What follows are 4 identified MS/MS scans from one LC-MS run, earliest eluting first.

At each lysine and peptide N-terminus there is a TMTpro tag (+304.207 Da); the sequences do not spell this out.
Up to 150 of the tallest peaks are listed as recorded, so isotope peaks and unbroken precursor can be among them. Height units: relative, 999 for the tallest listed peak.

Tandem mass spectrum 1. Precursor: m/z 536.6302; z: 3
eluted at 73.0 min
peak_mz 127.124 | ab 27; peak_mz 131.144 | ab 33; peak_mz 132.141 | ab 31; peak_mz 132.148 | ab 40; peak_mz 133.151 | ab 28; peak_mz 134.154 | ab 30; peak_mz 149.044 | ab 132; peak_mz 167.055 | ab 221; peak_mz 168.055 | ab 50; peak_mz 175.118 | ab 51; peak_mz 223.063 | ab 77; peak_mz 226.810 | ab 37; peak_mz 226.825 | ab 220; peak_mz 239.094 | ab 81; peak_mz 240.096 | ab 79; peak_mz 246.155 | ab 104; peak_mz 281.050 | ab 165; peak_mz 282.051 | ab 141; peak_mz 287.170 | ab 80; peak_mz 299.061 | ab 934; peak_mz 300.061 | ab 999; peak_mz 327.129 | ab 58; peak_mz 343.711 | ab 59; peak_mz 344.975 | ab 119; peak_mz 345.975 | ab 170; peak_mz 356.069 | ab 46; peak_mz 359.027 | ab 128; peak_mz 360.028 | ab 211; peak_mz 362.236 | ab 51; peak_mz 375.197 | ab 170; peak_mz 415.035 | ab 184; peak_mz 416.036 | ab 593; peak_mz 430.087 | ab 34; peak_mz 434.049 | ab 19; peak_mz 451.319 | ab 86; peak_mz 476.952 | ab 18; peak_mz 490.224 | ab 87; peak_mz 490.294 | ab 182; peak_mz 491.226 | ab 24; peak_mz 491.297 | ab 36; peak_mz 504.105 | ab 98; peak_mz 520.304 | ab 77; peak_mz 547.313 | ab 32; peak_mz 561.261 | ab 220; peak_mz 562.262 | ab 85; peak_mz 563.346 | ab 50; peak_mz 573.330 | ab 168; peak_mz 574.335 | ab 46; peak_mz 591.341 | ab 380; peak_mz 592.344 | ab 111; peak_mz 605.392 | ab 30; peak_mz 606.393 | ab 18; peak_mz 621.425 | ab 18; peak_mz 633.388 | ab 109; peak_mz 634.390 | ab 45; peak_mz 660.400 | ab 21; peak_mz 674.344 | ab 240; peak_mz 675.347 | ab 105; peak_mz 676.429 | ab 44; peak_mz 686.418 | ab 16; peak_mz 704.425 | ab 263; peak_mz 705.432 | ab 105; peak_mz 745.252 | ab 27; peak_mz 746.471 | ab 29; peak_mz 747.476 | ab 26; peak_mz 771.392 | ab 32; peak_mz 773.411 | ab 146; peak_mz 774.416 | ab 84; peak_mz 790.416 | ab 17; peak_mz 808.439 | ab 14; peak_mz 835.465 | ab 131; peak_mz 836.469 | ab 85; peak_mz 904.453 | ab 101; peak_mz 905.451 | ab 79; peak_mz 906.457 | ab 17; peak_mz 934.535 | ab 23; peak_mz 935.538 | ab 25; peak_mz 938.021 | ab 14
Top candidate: GQTLMVLADEAR [almost certain]
Precursor error: +0.9 ppm | Bonds covered: 11 of 11 | Protein's organism: Bdellovibrio bacteriovorus | Residues whose order the peaks leave open: none
Labelled peaks: 127.124 (reporter), 131.144 (reporter), 132.141 (reporter), 132.148 (reporter), 133.151 (reporter), 134.154 (reporter), 175.118 (y1), 246.155 (y2), 362.236 (b1), 375.197 (y3), 490.224 (y4), 490.294 (b2), 491.226 (y4 M+1), 491.297 (b2 M+1), 561.261 (y5), 562.262 (y5 M+1), 563.346 (a3), 573.330 (b3-H2O), 574.335 (b3-H2O M+1), 591.341 (b3), 592.344 (b3 M+1), 674.344 (y6), 675.347 (y6 M+1), 676.429 (a4), 686.418 (b4-H2O), 704.425 (b4), 705.432 (b4 M+1), 773.411 (y7), 774.416 (y7 M+1), 835.465 (b5), 836.469 (b5 M+1), 904.453 (y8), 905.451 (y8 M+1), 906.457 (y8 M+2), 934.535 (b6), 935.538 (b6 M+1)

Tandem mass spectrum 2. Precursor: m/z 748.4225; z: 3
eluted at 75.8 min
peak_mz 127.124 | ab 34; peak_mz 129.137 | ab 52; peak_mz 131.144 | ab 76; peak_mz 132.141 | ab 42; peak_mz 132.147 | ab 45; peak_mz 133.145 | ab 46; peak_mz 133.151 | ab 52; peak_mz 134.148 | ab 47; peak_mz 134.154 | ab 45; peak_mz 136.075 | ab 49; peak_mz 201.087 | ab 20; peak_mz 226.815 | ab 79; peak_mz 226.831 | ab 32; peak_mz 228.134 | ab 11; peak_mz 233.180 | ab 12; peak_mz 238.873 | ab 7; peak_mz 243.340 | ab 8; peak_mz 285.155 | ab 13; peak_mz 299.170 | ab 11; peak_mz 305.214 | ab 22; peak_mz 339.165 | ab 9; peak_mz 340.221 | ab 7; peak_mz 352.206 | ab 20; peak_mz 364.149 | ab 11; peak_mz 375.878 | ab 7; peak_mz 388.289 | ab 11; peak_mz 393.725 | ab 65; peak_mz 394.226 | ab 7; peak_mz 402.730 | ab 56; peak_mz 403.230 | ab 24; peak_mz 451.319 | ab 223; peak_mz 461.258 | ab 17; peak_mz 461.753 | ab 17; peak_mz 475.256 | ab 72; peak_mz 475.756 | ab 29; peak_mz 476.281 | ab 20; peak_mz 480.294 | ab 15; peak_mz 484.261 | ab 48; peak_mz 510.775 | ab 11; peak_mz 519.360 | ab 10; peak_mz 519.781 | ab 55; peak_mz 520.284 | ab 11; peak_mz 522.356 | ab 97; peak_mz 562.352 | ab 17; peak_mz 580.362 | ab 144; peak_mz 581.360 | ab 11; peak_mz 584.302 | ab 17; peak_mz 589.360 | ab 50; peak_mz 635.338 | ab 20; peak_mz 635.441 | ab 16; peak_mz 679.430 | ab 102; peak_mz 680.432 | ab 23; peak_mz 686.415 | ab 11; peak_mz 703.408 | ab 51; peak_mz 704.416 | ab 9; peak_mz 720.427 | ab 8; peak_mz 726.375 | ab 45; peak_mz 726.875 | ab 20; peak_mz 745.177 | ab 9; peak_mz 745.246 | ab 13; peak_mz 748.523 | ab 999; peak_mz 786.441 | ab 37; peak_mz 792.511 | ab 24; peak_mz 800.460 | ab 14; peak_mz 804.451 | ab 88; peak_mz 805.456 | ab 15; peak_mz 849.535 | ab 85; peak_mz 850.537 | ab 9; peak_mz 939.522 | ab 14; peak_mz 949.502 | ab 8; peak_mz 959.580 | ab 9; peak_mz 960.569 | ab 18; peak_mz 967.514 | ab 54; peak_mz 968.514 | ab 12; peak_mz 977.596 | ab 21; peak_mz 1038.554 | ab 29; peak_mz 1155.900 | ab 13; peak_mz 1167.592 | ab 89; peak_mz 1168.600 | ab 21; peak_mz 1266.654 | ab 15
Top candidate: NGINTYAEVQGLVEK [almost certain]
Precursor error: +0.1 ppm | Bonds covered: 13 of 14 | Protein's organism: Bdellovibrio bacteriovorus | Residues whose order the peaks leave open: N1-G2
Labelled peaks: 127.124 (reporter), 129.137 (reporter), 131.144 (reporter), 132.141 (reporter), 132.147 (reporter), 133.145 (reporter), 133.151 (reporter), 134.148 (reporter), 134.154 (reporter), 136.075 (imm(Y)), 201.087 (AE internal), 228.134 (IN internal), 285.155 (GIN internal), 299.170 (QGL internal), 305.214 (whole tag), 340.221 (y3++), 364.149 (YAE internal), 451.319 (y1), 476.281 (b2), 480.294 (y6-H2O++), 562.352 (y2-H2O), 580.362 (y2), 581.360 (y2 M+1), 589.360 (b3), 679.430 (y3), 680.432 (y3 M+1), 703.408 (b4), 704.416 (b4 M+1), 786.441 (b5-H2O), 792.511 (y4), 804.451 (b5), 805.456 (b5 M+1), 849.535 (y5), 850.537 (y5 M+1), 939.522 (a6), 949.502 (b6-H2O), 959.580 (y6-H2O), 960.569 (y6-NH3), 967.514 (b6), 968.514 (b6 M+1), 977.596 (y6), 1038.554 (b7), 1167.592 (b8), 1168.600 (b8 M+1), 1266.654 (b9)

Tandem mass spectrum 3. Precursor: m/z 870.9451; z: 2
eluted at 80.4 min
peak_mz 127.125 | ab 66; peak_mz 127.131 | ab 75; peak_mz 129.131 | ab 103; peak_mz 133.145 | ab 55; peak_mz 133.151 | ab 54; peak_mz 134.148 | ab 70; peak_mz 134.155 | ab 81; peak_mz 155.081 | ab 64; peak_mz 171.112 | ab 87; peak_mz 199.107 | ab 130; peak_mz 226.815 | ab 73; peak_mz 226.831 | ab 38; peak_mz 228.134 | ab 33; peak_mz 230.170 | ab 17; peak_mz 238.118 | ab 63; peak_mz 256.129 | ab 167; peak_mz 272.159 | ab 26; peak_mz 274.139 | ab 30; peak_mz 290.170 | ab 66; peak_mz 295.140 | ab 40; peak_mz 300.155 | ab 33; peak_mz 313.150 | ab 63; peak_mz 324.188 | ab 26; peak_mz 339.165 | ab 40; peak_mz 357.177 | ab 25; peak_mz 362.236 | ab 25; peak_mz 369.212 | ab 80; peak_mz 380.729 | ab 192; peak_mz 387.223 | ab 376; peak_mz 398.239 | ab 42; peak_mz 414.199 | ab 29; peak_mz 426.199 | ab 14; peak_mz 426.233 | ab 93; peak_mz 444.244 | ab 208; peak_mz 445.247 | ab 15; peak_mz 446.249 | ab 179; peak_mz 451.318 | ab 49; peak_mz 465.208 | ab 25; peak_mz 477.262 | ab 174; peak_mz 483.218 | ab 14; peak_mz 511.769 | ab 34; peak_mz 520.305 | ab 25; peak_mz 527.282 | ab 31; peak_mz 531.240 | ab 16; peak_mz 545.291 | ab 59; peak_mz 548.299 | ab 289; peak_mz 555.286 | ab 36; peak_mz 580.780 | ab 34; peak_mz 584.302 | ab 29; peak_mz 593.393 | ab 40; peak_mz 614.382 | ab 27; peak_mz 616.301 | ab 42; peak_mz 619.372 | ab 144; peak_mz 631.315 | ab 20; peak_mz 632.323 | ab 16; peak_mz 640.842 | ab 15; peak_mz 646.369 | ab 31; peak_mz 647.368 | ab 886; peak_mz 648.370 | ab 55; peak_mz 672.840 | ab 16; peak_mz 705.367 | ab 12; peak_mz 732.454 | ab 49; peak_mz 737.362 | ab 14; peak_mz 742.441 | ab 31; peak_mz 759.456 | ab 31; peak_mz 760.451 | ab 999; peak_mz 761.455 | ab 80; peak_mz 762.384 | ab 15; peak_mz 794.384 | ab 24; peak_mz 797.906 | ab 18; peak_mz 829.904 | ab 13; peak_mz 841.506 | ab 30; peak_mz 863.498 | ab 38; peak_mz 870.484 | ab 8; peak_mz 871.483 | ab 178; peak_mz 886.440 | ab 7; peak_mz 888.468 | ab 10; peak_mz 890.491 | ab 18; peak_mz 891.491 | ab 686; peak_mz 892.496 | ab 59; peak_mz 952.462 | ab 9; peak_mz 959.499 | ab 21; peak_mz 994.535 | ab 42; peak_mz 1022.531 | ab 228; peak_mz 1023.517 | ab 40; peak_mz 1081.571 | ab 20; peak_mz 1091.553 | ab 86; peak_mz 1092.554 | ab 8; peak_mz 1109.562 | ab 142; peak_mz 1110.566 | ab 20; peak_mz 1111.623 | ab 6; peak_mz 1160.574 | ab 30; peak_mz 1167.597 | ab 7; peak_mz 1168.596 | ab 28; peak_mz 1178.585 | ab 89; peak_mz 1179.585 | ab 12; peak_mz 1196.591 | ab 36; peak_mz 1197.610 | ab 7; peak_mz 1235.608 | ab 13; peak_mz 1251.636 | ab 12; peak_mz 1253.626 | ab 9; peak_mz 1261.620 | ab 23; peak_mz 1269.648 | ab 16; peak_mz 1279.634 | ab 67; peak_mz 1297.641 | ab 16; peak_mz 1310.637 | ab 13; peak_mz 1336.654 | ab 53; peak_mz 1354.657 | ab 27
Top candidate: GDAVIMMSSTGPTGI [almost certain]
Precursor error: -0.1 ppm | Bonds covered: 12 of 14 | Protein's organism: Bdellovibrio bacteriovorus | Residues whose order the peaks leave open: T13-I15
Labelled peaks: 127.125 (reporter), 127.131 (reporter), 129.131 (reporter), 133.145 (reporter), 133.151 (reporter), 134.148 (reporter), 134.155 (reporter), 155.081 (GP internal), 171.112 (y2-H2O), 199.107 (PT internal), 238.118 (TGP-H2O internal), 256.129 (TGP internal), 272.159 (y3-H2O), 290.170 (y3), 313.150 (GPTG internal), 357.177 (TGPT internal), 362.236 (b1), 369.212 (y4-H2O), 387.223 (y4), 426.233 (y5-H2O), 444.244 (y5), 445.247 (y5 M+1), 477.262 (b2), 520.305 (a3), 527.282 (y6-H2O), 545.291 (y6), 548.299 (b3), 619.372 (a4), 647.368 (b4), 648.370 (b4 M+1), 732.454 (a5), 742.441 (b5-H2O), 760.451 (b5), 761.455 (b5 M+1), 863.498 (a6), 891.491 (b6), 892.496 (b6 M+1), 994.535 (a7), 1022.531 (b7), 1081.571 (a8), 1091.553 (b8-H2O), 1092.554 (b8-H2O M+1), 1109.562 (b8), 1110.566 (b8 M+1), 1168.596 (a9), 1178.585 (b9-H2O), 1179.585 (b9-H2O M+1), 1196.591 (b9), 1269.648 (a10), 1279.634 (b10-H2O), 1297.641 (b10), 1336.654 (b11-H2O), 1354.657 (b11)

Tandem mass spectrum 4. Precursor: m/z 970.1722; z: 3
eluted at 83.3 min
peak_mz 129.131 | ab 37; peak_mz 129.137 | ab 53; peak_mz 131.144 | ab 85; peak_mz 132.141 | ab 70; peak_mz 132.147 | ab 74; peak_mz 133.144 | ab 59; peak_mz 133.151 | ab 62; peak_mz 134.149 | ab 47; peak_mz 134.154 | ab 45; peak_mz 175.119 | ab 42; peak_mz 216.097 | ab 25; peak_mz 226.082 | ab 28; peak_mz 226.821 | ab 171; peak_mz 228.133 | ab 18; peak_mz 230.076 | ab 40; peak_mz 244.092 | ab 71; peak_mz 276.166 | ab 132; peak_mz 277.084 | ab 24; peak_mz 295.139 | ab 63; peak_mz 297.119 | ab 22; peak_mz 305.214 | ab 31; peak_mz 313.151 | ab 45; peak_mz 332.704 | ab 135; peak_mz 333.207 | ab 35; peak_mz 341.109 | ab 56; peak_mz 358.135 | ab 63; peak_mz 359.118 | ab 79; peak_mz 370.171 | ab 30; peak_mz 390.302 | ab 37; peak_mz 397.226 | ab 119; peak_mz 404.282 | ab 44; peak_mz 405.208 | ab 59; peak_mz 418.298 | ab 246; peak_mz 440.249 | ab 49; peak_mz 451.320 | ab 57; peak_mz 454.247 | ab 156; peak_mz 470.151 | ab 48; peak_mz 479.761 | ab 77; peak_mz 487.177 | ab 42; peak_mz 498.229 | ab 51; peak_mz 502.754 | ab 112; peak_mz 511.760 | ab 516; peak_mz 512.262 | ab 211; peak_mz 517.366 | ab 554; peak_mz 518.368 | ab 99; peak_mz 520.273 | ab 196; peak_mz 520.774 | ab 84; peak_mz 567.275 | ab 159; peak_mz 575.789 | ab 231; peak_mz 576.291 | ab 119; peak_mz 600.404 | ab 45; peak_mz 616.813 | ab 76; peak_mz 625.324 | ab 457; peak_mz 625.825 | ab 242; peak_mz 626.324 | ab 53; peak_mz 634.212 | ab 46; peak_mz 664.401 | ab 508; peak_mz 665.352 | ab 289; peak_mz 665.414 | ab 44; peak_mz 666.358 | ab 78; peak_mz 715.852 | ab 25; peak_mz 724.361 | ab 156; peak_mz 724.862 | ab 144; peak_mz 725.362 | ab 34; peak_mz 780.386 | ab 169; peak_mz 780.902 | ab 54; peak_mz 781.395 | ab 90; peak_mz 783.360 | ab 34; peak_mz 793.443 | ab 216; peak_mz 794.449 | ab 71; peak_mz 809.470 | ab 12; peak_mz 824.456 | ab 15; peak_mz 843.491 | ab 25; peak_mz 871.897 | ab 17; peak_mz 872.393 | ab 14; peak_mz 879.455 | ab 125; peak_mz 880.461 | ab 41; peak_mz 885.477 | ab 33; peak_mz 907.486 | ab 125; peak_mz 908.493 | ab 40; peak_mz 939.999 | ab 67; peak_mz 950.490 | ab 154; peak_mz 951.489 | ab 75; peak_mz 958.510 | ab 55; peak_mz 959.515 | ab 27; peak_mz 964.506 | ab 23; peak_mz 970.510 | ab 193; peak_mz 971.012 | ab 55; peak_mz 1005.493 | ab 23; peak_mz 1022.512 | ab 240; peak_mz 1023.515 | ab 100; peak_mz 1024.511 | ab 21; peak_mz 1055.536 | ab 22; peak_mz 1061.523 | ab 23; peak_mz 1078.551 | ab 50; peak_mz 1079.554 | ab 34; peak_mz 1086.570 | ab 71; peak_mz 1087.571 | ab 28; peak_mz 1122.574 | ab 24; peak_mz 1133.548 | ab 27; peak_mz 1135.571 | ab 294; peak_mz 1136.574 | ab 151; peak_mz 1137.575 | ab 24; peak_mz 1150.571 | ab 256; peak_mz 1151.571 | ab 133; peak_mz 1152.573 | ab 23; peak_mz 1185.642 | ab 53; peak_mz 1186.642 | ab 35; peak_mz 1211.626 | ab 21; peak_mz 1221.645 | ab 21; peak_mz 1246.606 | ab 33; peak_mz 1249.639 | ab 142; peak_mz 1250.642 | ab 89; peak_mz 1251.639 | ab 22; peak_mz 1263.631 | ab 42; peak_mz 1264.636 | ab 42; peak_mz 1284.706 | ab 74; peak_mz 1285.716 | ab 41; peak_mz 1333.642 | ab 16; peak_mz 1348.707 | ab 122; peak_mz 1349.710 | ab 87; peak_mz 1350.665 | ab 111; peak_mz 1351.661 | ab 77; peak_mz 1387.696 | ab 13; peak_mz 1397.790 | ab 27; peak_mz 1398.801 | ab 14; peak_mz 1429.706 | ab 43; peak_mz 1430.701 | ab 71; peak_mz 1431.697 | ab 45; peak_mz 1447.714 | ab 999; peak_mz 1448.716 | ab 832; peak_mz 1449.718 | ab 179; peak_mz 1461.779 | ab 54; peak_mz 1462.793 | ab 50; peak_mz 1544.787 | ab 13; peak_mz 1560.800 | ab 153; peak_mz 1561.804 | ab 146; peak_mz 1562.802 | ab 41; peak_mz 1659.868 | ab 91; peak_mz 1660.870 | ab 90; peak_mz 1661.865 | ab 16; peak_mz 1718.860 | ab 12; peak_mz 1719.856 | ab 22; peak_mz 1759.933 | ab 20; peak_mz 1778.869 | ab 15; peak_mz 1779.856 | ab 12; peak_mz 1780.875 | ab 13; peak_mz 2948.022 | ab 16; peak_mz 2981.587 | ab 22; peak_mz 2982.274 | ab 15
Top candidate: LVM(ox)ENDQVVLPSQGQAVDFLETR [almost certain]
Precursor error: -0.9 ppm | Bonds covered: 20 of 22 | Protein's organism: Bdellovibrio bacteriovorus | Residues whose order the peaks leave open: D18-L20
Labelled peaks: 129.131 (reporter), 129.137 (reporter), 131.144 (reporter), 132.141 (reporter), 132.147 (reporter), 133.144 (reporter), 133.151 (reporter), 134.149 (reporter), 134.154 (reporter), 175.119 (y1), 216.097 (SQ internal), 226.082 (EN-H2O internal), 228.133 (QV internal), 230.076 (ND internal), 244.092 (EN internal), 276.166 (y2), 277.084 (M(ox)E internal), 295.139 (PSQ-H2O internal), 305.214 (whole tag), 313.151 (PSQ internal), 341.109 (END-H2O internal), 358.135 (NDQ internal), 359.118 (END internal), 370.171 (PSQG internal), 390.302 (a1), 405.208 (y3), 418.298 (b1), 487.177 (ENDQ internal), 498.229 (PSQGQ internal), 517.366 (b2), 518.368 (b2 M+1), 600.404 (b3-CH4SO), 664.401 (b3), 715.852 (y13-NH3++), 724.361 (y13++), 724.862 (y13++ M+1), 725.362 (y13++ M+2), 780.386 (y6), 780.902 (y14++), 781.395 (y6 M+1), 793.443 (b4), 794.449 (b4 M+1), 843.491 (b5-CH4SO), 879.455 (y7), 880.461 (y7 M+1), 907.486 (b5), 908.493 (b5 M+1), 950.490 (y8), 951.489 (y8 M+1), 958.510 (b6-CH4SO), 959.515 (b6-CH4SO M+1), 1005.493 (b6-NH3), 1022.512 (b6), 1023.515 (b6 M+1), 1024.511 (b6 M+2), 1061.523 (y9-NH3), 1078.551 (y9), 1079.554 (y9 M+1), 1086.570 (b7-CH4SO), 1087.571 (b7-CH4SO M+1), 1122.574 (a7), 1133.548 (b7-NH3), 1135.571 (y10), 1136.574 (y10 M+1), 1137.575 (y10 M+2), 1150.571 (b7), 1151.571 (b7 M+1), 1152.573 (b7 M+2), 1185.642 (b8-CH4SO), 1186.642 (b8-CH4SO M+1), 1221.645 (a8), 1246.606 (y11-NH3), 1249.639 (b8), 1250.642 (b8 M+1), 1251.639 (b8 M+2), 1263.631 (y11), 1264.636 (y11 M+1), 1284.706 (b9-CH4SO), 1285.716 (b9-CH4SO M+1), 1333.642 (y12-NH3), 1348.707 (b9), 1349.710 (b9 M+1), 1350.665 (y12), 1351.661 (y12 M+1), 1397.790 (b10-CH4SO), 1398.801 (b10-CH4SO M+1), 1429.706 (y13-H2O), 1430.701 (y13-H2O M+1), 1431.697 (y13-H2O M+2), 1447.714 (y13), 1448.716 (y13 M+1), 1449.718 (y13 M+2), 1461.779 (b10), 1462.793 (b10 M+1), 1560.800 (y14), 1561.804 (y14 M+1), 1562.802 (y14 M+2), 1659.868 (y15), 1660.870 (y15 M+1), 1661.865 (y15 M+2)

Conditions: This one is from Bdellovibrio bacteriovorus HD100. Sample details: strain: HD100 and K-12 MG1655; material: cell pellet; genotype: wild type; medium: Ca/HEPES buffer. Proteins were cut into peptides with trypsin. The peptides were measured on Orbitrap Fusion Lumos.